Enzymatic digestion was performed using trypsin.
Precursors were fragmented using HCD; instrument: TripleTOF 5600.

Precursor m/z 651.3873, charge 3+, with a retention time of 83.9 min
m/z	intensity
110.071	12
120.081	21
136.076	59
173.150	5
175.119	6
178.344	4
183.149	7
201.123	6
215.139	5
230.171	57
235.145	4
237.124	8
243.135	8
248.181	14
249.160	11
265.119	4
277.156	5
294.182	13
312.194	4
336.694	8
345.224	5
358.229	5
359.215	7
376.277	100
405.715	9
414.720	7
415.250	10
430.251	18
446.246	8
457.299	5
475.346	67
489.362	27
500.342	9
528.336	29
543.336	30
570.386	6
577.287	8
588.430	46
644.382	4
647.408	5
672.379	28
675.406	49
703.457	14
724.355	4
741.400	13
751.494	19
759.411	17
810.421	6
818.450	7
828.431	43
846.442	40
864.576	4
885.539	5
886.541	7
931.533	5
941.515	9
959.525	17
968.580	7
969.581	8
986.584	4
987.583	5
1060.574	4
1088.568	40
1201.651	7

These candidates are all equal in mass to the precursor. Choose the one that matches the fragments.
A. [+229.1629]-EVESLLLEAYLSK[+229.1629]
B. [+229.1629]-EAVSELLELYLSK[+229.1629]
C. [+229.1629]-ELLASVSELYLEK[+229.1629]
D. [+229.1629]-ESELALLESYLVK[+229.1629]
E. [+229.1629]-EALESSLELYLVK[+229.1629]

[+229.1629]-EALESSLELYLVK[+229.1629], option E. b and y ions with a match: 2 for A, 3 for B, 2 for C, 8 for D and 14 for E.

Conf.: 99%
Identified fragments:
* 376.277 = y1
* 475.346 = y2
* 588.430 = y3
* 751.494 = y4
* 864.576 = y5
* 359.215 = b1
* 430.251 = b2
* 543.336 = b3
* 672.379 = b4
* 759.411 = b5
* 846.442 = b6
* 959.525 = b7
* 1088.568 = b8
* 1201.651 = b9
* 741.400 = b5-H2O
* 828.431 = b6-H2O
* 941.515 = b7-H2O
* 644.382 = a4
* 818.450 = a6
* 931.533 = a7
* 1060.574 = a8
* 201.123 = int(SL)
* 215.139 = int(LE-CO)
* 243.135 = int(LE)
* 249.160 = int(LY-CO)
* 277.156 = int(LY)
* 136.076 = Y immonium
* 230.171 = cleaved tag